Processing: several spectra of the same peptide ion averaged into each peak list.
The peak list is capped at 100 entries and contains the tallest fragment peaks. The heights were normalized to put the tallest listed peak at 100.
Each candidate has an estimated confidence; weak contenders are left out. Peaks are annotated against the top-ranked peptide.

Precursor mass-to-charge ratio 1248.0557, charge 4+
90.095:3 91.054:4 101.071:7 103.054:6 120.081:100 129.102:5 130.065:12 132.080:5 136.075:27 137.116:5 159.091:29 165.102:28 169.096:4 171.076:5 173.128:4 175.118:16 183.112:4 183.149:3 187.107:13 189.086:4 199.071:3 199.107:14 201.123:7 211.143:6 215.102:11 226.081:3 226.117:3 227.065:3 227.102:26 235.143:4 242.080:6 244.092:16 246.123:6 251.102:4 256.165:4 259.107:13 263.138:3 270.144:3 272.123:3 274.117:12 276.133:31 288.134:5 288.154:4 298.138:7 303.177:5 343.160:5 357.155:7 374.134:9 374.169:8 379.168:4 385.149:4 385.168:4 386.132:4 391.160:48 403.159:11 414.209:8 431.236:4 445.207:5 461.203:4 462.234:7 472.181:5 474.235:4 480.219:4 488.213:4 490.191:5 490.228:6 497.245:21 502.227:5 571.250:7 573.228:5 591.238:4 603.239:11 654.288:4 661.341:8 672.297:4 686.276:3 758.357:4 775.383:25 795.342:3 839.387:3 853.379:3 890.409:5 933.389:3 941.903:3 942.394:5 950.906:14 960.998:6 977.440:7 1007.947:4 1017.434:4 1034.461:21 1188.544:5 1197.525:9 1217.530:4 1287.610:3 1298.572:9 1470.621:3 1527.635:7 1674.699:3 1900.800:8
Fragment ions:
1217.530	y22++
276.133	b2+
391.160	b3+
490.228	b4+
853.379	b15++
259.107	b2-NH3+
374.134	b3-NH3+
462.234	a4+
256.165	GVV internal
270.144	VTS-H2O internal
272.123	DVG internal
288.154	VTS internal
343.160	QDV internal
374.169	PEF internal
385.149	WTD-H2O internal
403.159	WTD internal
474.235	VTSW internal
488.213	PEFGG internal
490.191	SWTD internal
502.227	WTDV internal
603.239	PEFGGD internal
101.071	imm(Q)
120.081	imm(F)
136.075	imm(Y)
159.091	imm(W)
ID: FQDVGSFDYGRNYGVVYDVTSWTDVLPEFGGDTYGSDNFMQQRG (60%)

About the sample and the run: The sample under study is from Escherichia coli. Peptide fragmentation: HCD.